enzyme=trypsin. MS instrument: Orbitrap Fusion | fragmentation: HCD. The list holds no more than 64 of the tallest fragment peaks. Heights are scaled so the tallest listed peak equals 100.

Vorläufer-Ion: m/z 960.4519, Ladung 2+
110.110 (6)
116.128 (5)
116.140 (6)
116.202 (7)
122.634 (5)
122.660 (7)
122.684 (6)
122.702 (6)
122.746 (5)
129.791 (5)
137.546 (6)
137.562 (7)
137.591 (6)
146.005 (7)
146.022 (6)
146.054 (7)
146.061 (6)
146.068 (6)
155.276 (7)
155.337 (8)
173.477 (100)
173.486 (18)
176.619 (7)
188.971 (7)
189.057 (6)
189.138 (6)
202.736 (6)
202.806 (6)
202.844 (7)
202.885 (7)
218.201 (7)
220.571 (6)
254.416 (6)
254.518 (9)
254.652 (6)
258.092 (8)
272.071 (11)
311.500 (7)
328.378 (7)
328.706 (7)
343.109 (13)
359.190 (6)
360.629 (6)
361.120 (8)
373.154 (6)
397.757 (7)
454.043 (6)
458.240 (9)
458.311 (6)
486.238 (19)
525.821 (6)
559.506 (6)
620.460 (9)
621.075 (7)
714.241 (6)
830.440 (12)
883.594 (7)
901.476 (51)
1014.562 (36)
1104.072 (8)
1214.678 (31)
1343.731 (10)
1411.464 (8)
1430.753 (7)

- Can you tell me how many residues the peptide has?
  Residue count: 17.

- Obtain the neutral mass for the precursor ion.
  With 1.00728 as the proton mass, (m/z − 1.00728) × 2 = 1918.889 Da.

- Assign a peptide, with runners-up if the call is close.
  {"EC[Carbamidomethyl]AESESLLAENEAVIR": "99%"}

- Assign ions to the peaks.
  * 458.311 = y4
* 830.440 = y7
* 901.476 = y8
* 1014.562 = y9
* 1214.678 = y11
* 1343.731 = y12
* 1430.753 = y13
* 361.120 = b3
* 272.071 = b2-H2O
* 343.109 = b3-H2O

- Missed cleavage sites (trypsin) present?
  No, none.

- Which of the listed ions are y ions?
  y4, y7, y8, y9, y11, y12 and y13.

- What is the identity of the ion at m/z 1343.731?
  Assignment for m/z 1343.731: y12, i.e. the last 12 residues (ESLLAENEAVIR), charge 1+.